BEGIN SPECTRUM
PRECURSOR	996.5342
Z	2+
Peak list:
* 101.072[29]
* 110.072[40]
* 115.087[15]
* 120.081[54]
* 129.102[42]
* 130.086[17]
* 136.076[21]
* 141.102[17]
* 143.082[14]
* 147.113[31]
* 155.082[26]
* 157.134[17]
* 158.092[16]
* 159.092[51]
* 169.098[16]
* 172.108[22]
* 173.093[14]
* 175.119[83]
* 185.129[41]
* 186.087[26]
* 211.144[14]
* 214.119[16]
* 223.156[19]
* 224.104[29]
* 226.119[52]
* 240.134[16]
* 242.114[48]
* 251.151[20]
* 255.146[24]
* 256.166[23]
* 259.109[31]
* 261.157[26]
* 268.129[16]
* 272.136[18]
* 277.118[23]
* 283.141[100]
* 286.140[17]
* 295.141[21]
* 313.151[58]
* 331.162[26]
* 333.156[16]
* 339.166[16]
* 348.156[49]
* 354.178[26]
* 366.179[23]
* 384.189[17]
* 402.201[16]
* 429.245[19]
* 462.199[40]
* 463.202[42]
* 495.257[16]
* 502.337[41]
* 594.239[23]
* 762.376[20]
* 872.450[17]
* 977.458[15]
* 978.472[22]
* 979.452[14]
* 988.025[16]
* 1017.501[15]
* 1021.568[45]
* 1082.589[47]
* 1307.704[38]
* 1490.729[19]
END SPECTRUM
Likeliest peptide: IAAWNSSQLPIHEDGLLK (prob. 60%)
Identified fragments:
159.092	W immonium
1021.568	y9
129.102	y1-H2O
185.129	b2
110.072	H immonium
147.113	y1
101.072	Q immonium
256.166	b3
157.134	a2
130.086	y1-NH3
988.025	precursor-NH3++

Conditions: This sample is of Neurospora crassa origin. The protein sample was treated with trypsin for digestion. Instrument of acquisition: Q Exactive.